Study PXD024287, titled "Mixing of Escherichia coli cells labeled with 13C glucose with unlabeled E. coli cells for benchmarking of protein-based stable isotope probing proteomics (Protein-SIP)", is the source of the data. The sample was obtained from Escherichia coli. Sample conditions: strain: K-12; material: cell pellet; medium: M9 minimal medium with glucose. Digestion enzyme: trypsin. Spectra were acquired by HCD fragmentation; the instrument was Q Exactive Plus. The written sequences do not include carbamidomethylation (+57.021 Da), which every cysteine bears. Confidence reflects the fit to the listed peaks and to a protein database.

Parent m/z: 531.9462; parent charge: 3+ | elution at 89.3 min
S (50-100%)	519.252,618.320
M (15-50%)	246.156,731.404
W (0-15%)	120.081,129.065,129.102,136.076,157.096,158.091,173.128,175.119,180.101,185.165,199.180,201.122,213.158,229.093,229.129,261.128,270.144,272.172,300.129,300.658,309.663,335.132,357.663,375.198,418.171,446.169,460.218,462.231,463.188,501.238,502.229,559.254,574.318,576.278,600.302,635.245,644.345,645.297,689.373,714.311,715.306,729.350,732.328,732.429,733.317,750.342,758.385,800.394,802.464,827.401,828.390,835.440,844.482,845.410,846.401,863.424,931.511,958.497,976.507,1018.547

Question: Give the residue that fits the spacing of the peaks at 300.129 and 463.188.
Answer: Observed 163.059, residue mass 163.063, matched to tyrosine (Y).

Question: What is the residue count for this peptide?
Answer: The peptide has 16 residues.

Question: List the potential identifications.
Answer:
1. AGGNYLSSLLVGSEAR | 99%

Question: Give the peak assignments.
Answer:
  129.065 b2
  129.102 internal-VG-CO
  136.076 imm(Y)
  157.096 internal-VG
  158.091 a3
  173.128 internal-LS-CO
  175.119 y1
  185.165 internal-LV-CO
  201.122 internal-LS
  213.158 internal-LV
  229.093 internal-GGN
  229.129 y2-NH3
  246.156 y2
  300.129 b4
  300.658 y6-H2O^2
  309.663 y6^2
  335.132 internal-GNY
  375.198 y3
  446.169 b5-NH3
  462.231 y4
  463.188 b5
  501.238 y5-H2O
  502.229 y5-NH3
  519.252 y5
  559.254 b6-NH3
  576.278 b6
  618.320 y6
  645.297 b7-H2O
  731.404 y7
  732.328 b8-H2O
  733.317 b8-NH3
  750.342 b8
  844.482 y8
  845.410 b9-H2O
  846.401 b9-NH3
  863.424 b9
  931.511 y9
  958.497 b10-H2O
  976.507 b10
  1018.547 y10

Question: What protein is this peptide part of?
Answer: Branched-chain-amino-acid aminotransferase (ilvE, P0AB82), residues 161 to 176.